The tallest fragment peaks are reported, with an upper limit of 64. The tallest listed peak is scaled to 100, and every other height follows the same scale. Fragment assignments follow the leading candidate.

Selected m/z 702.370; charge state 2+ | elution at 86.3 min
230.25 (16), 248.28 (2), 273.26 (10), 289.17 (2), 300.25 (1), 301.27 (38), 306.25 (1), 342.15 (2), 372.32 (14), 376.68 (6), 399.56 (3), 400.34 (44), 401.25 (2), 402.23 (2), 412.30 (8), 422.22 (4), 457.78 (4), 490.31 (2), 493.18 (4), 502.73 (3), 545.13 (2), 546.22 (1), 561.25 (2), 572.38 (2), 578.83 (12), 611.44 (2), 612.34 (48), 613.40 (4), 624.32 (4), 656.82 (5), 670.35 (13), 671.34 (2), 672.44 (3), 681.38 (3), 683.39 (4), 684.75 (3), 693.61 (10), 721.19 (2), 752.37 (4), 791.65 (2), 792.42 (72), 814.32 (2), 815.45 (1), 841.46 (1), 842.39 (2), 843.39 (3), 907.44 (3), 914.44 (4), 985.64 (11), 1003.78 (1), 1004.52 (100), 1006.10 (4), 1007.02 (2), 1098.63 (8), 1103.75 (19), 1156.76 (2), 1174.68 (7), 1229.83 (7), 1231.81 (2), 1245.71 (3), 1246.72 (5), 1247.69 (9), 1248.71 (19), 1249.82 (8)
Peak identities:
1004.52	y9
792.42	y7
612.34	b4
400.34	b2
301.27	b1
1103.75	y10
372.32	a2
985.64	b8
273.26	a1
693.61	precursor-H2O++
1098.63	b9
1229.83	b10
914.44	b7
613.40	b4 M+1
683.39	b5
907.44	y8
843.39	b6
502.73	y9++
561.25	y5
490.31	y4
306.25	y2
ID: [TMT6plex]-AVPDAC[Carbamidomethyl]AAIMR 0.99
Modified residues: a TMT 6/10/11-plex tag on the N-terminus and carbamidomethylation on C6 | Theoretical neutral mass: 1402.7264 Da | Explained intensity: 69% | Cleavages seen: 10 of 10 | From protein: Pyruvate:ferredoxin oxidoreductase (PAPYR_7937, A0ABQ8UEB4) | Location: 240-250 | Precursor neutral mass: 1402.725 Da | Residues the ladder does not order: none

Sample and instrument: The origin of the sample is Paratrimastix pyriformis. Experimental condition: material: cells; tmt channels: differential centrifugation subcellular fractions (LOPIT). Digestion of the proteins employed trypsin. Data were collected with CID fragmentation on Orbitrap Fusion. Fragments were measured at unit resolution, so match them within 0.5 m/z.